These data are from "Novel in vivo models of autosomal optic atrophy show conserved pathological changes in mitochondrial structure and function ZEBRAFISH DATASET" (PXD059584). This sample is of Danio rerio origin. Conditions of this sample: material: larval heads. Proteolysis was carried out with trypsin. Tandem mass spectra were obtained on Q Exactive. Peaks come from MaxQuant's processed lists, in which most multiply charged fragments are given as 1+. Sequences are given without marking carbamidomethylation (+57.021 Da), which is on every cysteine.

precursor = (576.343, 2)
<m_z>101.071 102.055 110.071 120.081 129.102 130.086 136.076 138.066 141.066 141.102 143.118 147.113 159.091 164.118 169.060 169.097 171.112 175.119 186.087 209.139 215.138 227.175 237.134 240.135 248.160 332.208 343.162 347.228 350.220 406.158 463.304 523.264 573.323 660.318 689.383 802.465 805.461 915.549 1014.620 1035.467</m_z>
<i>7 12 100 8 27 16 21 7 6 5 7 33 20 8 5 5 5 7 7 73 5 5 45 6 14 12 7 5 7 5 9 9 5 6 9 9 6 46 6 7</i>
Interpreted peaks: 147.11 y1 +K; 248.16 y2 +T; 347.23 y3 +V; 689.38 y6 +IND; 802.47 y7 +I; 915.55 y8 +L; 1014.62 y9 +V; 237.13 b2 +HV; 350.22 b3 +L; 463.30 b4 +I; 805.46 b7 +IND; 129.10 y1-H2O; 130.09 y1-NH3; 332.21 b3-H2O; 209.14 a2; 227.18 internal LI; 343.16 internal IND; 110.07 imm. H
Possible peptides:
#1 HVLIINDVTK (confidence 99%)
Modified residues: none
Formula: C52H90N14O15
Calculated mass: 1150.6710 Da
Share of listed intensity explained: 71%
Backbone bonds with an ion: 7 of 9
From protein: Myosin-binding protein C, cardiac-type (mybpc3, A0A1L1QZU5)
Location: 520-529
Protein's organism: Danio rerio
Precursor neutral mass: 1150.671 Da